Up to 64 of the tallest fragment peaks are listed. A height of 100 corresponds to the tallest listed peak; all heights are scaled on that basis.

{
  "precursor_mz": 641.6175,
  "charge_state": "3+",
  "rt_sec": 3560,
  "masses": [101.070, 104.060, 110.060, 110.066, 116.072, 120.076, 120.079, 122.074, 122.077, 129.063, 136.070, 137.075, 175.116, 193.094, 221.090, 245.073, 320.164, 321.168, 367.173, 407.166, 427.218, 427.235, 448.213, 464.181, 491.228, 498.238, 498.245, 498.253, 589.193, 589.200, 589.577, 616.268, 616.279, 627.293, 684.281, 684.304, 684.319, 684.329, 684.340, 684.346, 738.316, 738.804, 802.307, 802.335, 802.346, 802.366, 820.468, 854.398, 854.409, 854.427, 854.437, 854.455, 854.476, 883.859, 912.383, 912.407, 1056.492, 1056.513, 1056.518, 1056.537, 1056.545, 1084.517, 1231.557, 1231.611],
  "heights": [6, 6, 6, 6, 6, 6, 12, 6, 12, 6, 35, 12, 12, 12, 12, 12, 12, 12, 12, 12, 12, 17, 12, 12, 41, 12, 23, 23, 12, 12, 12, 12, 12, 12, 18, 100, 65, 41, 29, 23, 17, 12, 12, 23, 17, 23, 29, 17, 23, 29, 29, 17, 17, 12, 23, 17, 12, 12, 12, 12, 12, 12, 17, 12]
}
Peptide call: VGYGADEFDDGIGEAHDR
Match probability: 0.99
Could also be: none found
Molecular formula: C81H115N23O32
Precursor mass error: +11.9 ppm
Share of listed intensity explained: 29%
Bond coverage: 10 of 17
Protein: SET domain-containing protein (CHLRE_09g393728v5, A0A2K3DEE8)
Residues: 682-699
Order not shown by the fragments: G4-A5, D6-E7, F8-D10, G11-I12, A15-D17
Identified fragments: Imm-F at 120.079, y1 at 175.116, b3 at 320.164, b5 at 448.213, y4 at 498.245, y16^3+ at 589.577, y11^2+ at 616.268, y5 at 627.293, y6 at 684.304, y13^2+ at 738.316, y15^2+ at 802.335, y8 at 854.409, y16^2+ at 883.859, y17^2+ at 912.383, y11 at 1231.557

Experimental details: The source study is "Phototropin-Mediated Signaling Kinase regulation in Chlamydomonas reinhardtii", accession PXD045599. Organism(s): Chlamydomonas reinhardtii. The peptides come from proteins digested with trypsin. These spectra were measured on TripleTOF 5600.